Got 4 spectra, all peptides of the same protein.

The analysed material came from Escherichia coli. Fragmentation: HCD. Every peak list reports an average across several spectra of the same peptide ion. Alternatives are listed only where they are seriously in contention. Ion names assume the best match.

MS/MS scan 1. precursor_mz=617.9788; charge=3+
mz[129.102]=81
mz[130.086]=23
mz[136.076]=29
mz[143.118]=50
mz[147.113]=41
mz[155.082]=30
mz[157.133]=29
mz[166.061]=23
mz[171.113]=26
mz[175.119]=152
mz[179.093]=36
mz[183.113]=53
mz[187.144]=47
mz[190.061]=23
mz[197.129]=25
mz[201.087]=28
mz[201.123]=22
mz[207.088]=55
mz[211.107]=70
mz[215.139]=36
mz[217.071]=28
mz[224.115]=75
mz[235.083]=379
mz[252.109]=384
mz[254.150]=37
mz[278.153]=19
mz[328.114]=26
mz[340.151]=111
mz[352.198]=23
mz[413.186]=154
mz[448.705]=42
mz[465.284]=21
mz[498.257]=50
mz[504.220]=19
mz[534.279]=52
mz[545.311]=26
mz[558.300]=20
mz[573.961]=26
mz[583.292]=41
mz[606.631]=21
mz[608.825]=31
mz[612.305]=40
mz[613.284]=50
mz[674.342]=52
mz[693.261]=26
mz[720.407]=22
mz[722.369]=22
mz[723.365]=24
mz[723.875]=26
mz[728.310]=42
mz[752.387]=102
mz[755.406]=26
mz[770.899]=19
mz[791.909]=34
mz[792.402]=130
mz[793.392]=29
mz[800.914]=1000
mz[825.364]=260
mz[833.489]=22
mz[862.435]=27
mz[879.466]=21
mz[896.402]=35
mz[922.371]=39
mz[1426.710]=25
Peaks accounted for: 143.118 (int GL-CO), 155.082 (int PG), 171.113 (int GL), 175.119 (y1), 224.115 (a2), 235.083 (b2-NH3), 252.109 (b2), 254.150 (int PGV), 534.279 (y14^3), 558.300 (y9^2), 608.825 (y10^2), 612.305 (p-NH3^3), 674.342 (y11^2), 723.875 (y12^2), 752.387 (y13^2), 791.909 (y14-H2O^2), 792.402 (y14-NH3^2), 800.914 (y14^2), 862.435 (y7-NH3), 879.466 (y7)
Candidate peptides:
#1 NHPGVMTHVC(+57.02)GLFARR (confident, 99%)

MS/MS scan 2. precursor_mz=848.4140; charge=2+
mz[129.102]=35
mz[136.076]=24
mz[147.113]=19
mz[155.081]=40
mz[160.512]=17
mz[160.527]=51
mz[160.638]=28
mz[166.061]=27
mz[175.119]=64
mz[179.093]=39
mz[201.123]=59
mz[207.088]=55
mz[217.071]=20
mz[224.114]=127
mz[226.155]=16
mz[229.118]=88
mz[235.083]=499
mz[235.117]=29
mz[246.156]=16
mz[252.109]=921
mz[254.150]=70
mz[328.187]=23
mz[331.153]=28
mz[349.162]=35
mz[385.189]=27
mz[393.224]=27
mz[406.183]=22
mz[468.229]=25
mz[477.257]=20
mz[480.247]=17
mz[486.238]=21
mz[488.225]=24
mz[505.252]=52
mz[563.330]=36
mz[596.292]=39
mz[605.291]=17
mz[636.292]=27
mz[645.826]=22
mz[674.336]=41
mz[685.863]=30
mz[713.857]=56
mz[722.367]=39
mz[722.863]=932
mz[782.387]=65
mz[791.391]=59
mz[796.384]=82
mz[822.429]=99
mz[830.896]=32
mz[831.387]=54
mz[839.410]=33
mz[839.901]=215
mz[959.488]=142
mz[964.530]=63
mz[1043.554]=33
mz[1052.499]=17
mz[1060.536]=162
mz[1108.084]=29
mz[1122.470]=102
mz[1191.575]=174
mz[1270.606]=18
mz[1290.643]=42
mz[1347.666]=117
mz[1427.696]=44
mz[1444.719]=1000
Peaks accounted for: 155.081 (int PG), 175.119 (y1), 224.114 (a2), 235.083 (b2-NH3), 235.117 (int HP), 246.156 (y2), 252.109 (b2), 254.150 (int PGV), 331.153 (b3-H2O), 349.162 (b3), 385.189 (int PGVM), 393.224 (y3), 406.183 (b4), 477.257 (a5), 480.247 (y8^2), 486.238 (int PGVMT), 488.225 (b5-NH3), 505.252 (b5), 563.330 (y5), 596.292 (y10^2), 636.292 (b6), 645.826 (y11^2), 674.336 (y12^2), 713.857 (y13-H2O^2), 722.863 (y13^2), 782.387 (y14-H2O^2), 791.391 (y14^2), 822.429 (y7), 839.410 (p-H2O^2), 839.901 (p-NH3^2), 959.488 (y8), 1060.536 (y9), 1191.575 (y10), 1290.643 (y11), 1347.666 (y12), 1427.696 (y13-NH3), 1444.719 (y13)
Candidate peptides:
#1 NHPGVMTHVC(+57.02)GLFAR (confident, 99%)

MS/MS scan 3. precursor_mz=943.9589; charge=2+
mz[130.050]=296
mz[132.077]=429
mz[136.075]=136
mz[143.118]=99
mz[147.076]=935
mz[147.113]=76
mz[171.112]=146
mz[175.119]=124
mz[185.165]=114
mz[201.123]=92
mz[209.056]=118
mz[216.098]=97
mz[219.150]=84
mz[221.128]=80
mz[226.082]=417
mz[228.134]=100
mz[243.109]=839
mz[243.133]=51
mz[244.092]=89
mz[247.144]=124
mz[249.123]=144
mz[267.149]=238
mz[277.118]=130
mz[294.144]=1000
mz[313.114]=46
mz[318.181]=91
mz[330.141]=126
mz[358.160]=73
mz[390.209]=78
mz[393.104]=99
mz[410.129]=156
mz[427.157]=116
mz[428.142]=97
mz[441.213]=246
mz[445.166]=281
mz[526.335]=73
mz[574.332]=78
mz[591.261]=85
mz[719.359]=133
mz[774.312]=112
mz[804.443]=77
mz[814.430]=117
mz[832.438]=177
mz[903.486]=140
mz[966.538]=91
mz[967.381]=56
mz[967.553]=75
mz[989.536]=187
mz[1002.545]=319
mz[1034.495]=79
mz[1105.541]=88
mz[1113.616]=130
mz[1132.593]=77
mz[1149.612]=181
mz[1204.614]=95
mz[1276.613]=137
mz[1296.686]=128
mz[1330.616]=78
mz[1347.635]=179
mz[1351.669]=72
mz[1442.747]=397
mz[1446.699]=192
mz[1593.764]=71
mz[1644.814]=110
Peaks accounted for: 130.050 (y1-NH3), 143.118 (int AV-CO), 147.076 (y1), 171.112 (int AV), 216.098 (int QS), 219.150 (int VF-CO), 226.082 (b2-NH3), 243.109 (b2), 247.144 (int VF), 277.118 (y2-NH3), 294.144 (y2), 313.114 (b3-NH3), 318.181 (int AVF), 330.141 (b3), 390.209 (int FNK), 427.157 (b4-H2O), 428.142 (b4-NH3), 441.213 (y3), 445.166 (b4), 591.261 (int PTMFN), 719.359 (int PTMFNK), 774.312 (b7), 966.538 (y8), 967.553 (y8+i), 1113.616 (y9), 1276.613 (b11), 1330.616 (b12-NH3), 1347.635 (b12), 1442.747 (y12), 1446.699 (b13), 1593.764 (b14), 1644.814 (y14)
Candidate peptides:
#1 NQSDPTMFNKIAVFFQ (confident, 99%)

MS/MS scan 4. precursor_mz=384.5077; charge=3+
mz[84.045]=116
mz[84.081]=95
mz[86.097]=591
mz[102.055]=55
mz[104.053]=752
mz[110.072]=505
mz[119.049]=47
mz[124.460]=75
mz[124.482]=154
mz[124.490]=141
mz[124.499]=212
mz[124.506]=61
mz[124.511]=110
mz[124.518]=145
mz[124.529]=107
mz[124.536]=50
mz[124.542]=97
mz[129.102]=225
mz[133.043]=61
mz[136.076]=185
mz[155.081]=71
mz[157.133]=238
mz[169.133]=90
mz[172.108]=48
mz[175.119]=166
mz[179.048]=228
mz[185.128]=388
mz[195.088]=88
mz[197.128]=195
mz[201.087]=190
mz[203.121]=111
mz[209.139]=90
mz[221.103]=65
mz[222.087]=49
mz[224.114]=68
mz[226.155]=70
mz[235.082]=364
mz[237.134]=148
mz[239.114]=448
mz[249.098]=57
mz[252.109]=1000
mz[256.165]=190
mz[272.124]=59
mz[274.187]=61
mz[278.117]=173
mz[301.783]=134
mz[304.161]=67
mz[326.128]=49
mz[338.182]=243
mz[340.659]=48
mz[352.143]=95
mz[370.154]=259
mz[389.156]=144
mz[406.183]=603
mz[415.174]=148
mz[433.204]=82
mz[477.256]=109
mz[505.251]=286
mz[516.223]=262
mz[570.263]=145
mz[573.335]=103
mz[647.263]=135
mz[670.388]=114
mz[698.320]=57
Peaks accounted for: 104.053 (imm. M), 110.072 (imm. H), 133.043 (imm. C(cam)), 155.081 (int PG), 179.048 (y1), 209.139 (int HV-CO), 221.103 (int TH-H2O), 224.114 (a2), 235.082 (b2-NH3), 237.134 (int HV), 239.114 (int TH), 252.109 (b2), 278.117 (y2), 338.182 (int THV), 352.143 (int MTH-H2O), 370.154 (int MTH), 389.156 (b4-NH3), 406.183 (b4), 415.174 (y3), 477.256 (a5), 505.251 (b5), 516.223 (y4), 647.263 (y5)
Candidate peptides:
#1 NHPGVMTHVC(+57.02) (confident, 99%)

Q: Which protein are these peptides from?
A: Acetolactate synthase isozyme 1 small subunit (ilvN, P0ADF8).

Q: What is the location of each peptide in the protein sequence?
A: NHPGVMTHVC (17-26), NHPGVMTHVCGLFAR (17-31), NHPGVMTHVCGLFARR (17-32), NQSDPTMFNKIAVFFQ (81-96).

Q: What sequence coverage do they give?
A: 32 of 96 residues covered (33%).